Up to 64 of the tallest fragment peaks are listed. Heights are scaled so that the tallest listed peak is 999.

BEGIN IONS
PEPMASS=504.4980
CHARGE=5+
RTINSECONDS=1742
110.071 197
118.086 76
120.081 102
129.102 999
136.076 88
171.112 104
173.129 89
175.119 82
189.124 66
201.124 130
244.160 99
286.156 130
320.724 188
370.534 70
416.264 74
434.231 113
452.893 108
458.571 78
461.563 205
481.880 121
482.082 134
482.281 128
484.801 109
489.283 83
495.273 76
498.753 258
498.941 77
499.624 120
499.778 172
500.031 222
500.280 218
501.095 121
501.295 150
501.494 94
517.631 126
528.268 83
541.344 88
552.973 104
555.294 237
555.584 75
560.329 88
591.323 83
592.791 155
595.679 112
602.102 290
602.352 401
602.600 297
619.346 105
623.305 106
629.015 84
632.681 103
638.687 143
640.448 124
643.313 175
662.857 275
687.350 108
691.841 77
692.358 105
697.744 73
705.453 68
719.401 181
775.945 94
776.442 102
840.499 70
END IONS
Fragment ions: 175.119 = y1; 244.160 = y4++; 434.231 = y7++; 498.753 = y8++; 555.294 = y9++; 370.534 = y9+++; 619.346 = y10++; 662.857 = y11++; 719.401 = y12++; 775.945 = y13++; 517.631 = y13+++; 560.329 = y14+++; 697.744 = y18+++; 481.880 = y21^5; 171.112 = b2; 840.499 = b8; 484.801 = b9++; 541.344 = b10++; 705.453 = b13++; 501.095 = parent-NH3^5; 110.071 = Imm-H; 482.082 = y21^5 iso1; 482.281 = y21^5 iso2; 501.295 = parent-NH3^5 iso1; 501.494 = parent-NH3^5 iso2; 776.442 = y13++ iso1
Candidate peptides: {"LGEKGKNIKIISKIENHEGVRR": 0.99}
Modifications: none | Molecular formula: C109H192N36O32 | Bond coverage: 13 of 21 | Species: Homo sapiens | Neutral mass: 2517.454 Da

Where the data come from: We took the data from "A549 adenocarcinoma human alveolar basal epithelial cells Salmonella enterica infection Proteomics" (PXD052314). Species in the dataset: Escherichia coli and Homo sapiens. The samples were not digested with a protease. Instrument: Orbitrap Exploris 480 (fragmentation by HCD).